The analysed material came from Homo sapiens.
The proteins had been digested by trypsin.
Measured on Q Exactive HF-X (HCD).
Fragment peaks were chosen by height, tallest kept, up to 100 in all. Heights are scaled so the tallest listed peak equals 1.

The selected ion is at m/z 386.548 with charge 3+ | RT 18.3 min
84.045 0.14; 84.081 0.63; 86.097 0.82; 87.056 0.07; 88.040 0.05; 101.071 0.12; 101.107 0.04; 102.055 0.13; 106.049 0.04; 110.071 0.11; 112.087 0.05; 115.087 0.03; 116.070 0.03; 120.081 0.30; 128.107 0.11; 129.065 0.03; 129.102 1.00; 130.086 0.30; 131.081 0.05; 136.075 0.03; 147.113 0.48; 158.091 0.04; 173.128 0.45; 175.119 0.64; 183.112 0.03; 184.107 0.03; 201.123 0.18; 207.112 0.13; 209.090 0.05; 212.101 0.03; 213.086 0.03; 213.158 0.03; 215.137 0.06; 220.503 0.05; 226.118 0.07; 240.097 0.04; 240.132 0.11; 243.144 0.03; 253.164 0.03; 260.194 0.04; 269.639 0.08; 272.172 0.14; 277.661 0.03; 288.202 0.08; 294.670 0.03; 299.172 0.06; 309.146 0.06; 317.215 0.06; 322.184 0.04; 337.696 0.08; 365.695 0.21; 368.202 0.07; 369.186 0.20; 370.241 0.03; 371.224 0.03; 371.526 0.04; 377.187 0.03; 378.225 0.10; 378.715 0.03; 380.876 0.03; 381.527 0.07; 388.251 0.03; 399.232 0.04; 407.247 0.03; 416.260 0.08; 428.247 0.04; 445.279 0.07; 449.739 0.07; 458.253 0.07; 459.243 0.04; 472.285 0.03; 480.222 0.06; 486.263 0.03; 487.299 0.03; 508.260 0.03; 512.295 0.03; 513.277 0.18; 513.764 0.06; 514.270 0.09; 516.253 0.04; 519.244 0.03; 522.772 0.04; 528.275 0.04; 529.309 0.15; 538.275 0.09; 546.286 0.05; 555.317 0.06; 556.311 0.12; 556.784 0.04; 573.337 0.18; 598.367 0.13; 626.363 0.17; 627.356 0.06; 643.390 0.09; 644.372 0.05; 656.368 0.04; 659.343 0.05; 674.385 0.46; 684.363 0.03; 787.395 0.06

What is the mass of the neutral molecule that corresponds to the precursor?
1156.622 Da [(m/z − 1.00728) × 3].

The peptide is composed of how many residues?
9 residues long.

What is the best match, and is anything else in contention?
LEKQNEQLR
Estimated probability: 0.99
Runners-up: none in contention

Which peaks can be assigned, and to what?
{"175.119": "y1", "288.202": "y2", "416.260": "y3", "659.343": "y5", "787.395": "y6", "458.253": "y7^2", "522.772": "y8^2", "371.224": "b3", "158.091": "y1-NH3", "399.232": "y3-NH3", "528.275": "y4-NH3", "449.739": "y7-NH3^2", "513.764": "y8-H2O^2", "215.137": "a2", "84.045": "immonium E-H2O", "84.081": "immonium K-NH3", "86.097": "immonium L/I", "87.056": "immonium N", "101.071": "immonium Q", "101.107": "immonium K", "102.055": "immonium E", "112.087": "immonium R-NH3"}

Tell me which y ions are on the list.
y1, y2, y3, y5, y6, y7 and y8.

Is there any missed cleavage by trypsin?
1 missed, following K3.